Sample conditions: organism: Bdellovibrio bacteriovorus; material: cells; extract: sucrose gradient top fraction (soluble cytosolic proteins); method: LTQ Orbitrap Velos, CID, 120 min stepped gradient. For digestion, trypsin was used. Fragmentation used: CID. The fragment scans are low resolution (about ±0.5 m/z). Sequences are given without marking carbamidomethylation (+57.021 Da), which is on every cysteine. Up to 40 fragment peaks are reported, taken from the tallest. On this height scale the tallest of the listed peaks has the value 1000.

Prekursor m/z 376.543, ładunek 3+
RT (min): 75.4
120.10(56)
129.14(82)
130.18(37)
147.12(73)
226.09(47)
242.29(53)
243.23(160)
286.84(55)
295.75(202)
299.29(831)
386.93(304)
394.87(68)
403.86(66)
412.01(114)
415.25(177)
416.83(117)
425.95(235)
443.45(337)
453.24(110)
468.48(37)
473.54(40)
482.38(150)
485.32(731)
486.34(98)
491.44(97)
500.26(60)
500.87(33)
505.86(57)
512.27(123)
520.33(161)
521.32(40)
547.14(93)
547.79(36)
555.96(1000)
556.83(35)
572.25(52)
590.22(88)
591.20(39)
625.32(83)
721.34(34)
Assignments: y1 +K (147.12); y4 +FII (520.33); y6++ +DH (386.93); y7++ +L (443.45); y8++ +N (500.26); y1-H2O (129.14); b2-NH3 (226.09); b4-H2O (453.24); b5-H2O (590.22); b5-H2O++ (295.75); b7-H2O++ (425.95); b8-H2O++ (482.38); b2 or y2-NH3 (243.23); b8++ or y8-H2O++ (491.44); Imm-F (120.10); y4 isotope (521.32); b5-H2O isotope (591.20)
Top candidate: QNLDHFIIK
Posterior probability: 90%
Not ruled out: -
Chemical formula: C52H82N14O14
Matched intensity: 36%
Cleavages seen: 5 of 8
Species: Bdellovibrio bacteriovorus
Observed mass: 1126.607 Da